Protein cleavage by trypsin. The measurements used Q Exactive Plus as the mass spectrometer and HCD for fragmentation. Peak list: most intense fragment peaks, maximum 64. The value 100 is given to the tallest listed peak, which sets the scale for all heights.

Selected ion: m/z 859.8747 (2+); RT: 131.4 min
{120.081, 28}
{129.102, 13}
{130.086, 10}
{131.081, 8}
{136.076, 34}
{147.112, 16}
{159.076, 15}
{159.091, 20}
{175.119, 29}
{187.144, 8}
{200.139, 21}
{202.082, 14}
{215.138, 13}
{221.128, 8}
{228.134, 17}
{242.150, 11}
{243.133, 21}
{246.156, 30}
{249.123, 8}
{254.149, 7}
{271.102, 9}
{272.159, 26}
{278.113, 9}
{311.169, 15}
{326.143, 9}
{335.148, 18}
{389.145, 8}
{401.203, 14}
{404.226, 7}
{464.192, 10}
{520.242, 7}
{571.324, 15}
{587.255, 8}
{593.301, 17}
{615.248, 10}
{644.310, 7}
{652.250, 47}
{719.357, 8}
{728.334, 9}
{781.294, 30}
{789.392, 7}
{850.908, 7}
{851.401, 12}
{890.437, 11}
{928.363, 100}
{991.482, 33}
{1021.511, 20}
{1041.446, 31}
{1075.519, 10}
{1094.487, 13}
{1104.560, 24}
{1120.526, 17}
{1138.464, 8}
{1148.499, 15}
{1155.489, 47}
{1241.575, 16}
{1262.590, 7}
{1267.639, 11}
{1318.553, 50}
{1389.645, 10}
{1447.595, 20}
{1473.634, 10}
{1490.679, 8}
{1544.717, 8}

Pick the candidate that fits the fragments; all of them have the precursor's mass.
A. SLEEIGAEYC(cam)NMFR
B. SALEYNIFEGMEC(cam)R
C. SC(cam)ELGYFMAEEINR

B fits best.

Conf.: near certain
Fragment ions: 928.363 y7 | 1318.553 y10 | 1155.489 y9 | 652.250 y5 | 136.076 immonium Y | 1041.446 y8 | 781.294 y6 | 175.119 y1 | 120.081 immonium F | 272.159 b3 | 243.133 internal-LE | 200.139 internal-NI-CO | 1447.595 y11 | 335.148 y2 | 228.134 internal-NI | 159.076 b2 | 401.203 b4 | 215.138 internal-LE-CO | 464.192 y3 | 278.113 internal-YN | 131.081 a2 | 1138.464 y9-NH3 | 520.242 internal-LEYN | 254.149 b3-H2O